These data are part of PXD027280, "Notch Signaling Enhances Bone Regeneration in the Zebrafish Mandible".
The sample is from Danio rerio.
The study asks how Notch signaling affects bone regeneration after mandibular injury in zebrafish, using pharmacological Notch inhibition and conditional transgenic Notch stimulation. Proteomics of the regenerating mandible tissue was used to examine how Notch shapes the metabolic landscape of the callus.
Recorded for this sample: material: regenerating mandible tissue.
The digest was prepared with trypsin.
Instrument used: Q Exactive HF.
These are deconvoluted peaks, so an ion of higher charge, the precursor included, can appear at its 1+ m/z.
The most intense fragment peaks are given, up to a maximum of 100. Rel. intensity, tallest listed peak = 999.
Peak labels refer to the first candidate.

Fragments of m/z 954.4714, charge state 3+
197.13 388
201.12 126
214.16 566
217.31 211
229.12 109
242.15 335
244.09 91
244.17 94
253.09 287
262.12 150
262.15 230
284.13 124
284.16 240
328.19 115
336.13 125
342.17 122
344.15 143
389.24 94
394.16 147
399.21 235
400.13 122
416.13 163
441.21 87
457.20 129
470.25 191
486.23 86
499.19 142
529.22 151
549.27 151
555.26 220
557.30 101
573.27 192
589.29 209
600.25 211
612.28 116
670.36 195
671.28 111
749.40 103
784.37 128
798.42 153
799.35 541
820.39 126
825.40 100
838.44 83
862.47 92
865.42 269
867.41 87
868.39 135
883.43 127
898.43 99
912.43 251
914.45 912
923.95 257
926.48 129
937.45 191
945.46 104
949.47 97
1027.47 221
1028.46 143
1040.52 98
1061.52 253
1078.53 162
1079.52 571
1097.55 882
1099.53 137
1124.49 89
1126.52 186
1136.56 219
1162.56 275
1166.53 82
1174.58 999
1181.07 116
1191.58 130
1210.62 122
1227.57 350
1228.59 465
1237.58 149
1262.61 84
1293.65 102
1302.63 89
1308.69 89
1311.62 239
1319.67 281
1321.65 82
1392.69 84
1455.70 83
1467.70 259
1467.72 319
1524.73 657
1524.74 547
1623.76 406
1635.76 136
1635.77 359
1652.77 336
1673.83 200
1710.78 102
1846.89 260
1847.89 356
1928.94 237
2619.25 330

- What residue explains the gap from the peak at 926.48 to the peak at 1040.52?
  The gap is 114.04, which matches asparagine (N), residue mass 114.04.

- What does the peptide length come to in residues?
  Length: 25 residues.

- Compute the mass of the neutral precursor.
  Neutral mass: 2860.392 Da; formula: (m/z − 1.00728) × 3.

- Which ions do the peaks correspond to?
  214.16 is a(2), 242.15 is b(2), 262.15 is y(2), 394.16 is int(TEY), 399.21 is y(3), 470.25 is y(4), 486.23 is b(4)-17, 549.27 is y(10)^2, 573.27 is b(5)-17, 670.36 is y(6), 798.42 is y(7), 883.43 is y(16)^2, 926.48 is y(8), 1040.52 is y(9), 1078.53 is b(9)-18, 1079.52 is b(9)-17, 1097.55 is y(10), 1136.56 is y(20)^2, 1210.62 is y(11), 1228.59 is y(22)-17^2, 1319.67 is b(11)-18, 1467.72 is y(13), 1524.73 is y(14), 1635.77 is y(15)-17, 1652.77 is y(15), 1928.94 is y(17)

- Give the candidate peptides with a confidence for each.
  QIFNSLTEYIQGPC[Carbamidomethyl]IGNQQSLAHSR (high)

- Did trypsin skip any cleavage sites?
  It has none.